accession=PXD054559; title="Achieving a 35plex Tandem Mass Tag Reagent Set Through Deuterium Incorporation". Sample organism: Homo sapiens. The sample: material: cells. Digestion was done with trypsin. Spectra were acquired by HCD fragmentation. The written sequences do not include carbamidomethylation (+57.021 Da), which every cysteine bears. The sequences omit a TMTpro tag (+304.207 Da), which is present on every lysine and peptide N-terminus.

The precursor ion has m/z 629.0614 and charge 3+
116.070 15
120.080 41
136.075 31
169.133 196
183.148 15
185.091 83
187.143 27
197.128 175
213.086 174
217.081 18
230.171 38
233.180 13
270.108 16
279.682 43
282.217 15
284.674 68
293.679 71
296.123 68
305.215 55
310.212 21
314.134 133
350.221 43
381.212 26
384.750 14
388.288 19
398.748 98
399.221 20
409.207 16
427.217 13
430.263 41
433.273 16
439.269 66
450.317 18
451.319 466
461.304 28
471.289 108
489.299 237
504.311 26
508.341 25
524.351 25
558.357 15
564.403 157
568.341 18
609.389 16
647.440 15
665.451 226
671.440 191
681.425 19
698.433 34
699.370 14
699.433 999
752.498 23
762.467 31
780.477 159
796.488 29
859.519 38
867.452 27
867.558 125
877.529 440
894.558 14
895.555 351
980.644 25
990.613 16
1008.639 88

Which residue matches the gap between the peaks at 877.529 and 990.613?
The gap equals 113.084 and corresponds to leucine or isoleucine (L/I), which has a residue mass of 113.084.

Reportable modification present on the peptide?
None to report.

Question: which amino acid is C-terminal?
Lysine, written K.

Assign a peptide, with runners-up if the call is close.
PSPLPVIPDTIK 0.99

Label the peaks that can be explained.
  169.133 internal PV-CO
  185.091 internal SP
  197.128 internal PV
  213.086 internal PD
  217.081 internal DT
  296.123 internal PDT-H2O
  305.215 cleaved tag
  310.212 internal LPV
  314.134 internal PDT
  427.217 internal IPDT
  430.263 y5-H2O++
  439.269 y5++
  451.319 y1
  461.304 a2
  471.289 b2-H2O
  489.299 b2
  558.357 a3
  564.403 y2
  568.341 b3-H2O
  647.440 y3-H2O
  665.451 y3
  671.440 a4
  681.425 b4-H2O
  699.433 b4
  762.467 y4-H2O
  780.477 y4
  796.488 b5
  859.519 y5-H2O
  867.558 a6
  877.529 y5
  895.555 b6
  980.644 a7
  990.613 y6
  1008.639 b7

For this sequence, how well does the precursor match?
The error is +2.2 ppm, given a calculated m/z of 629.0600.

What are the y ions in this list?
y1, y2, y3, y4, y5 and y6.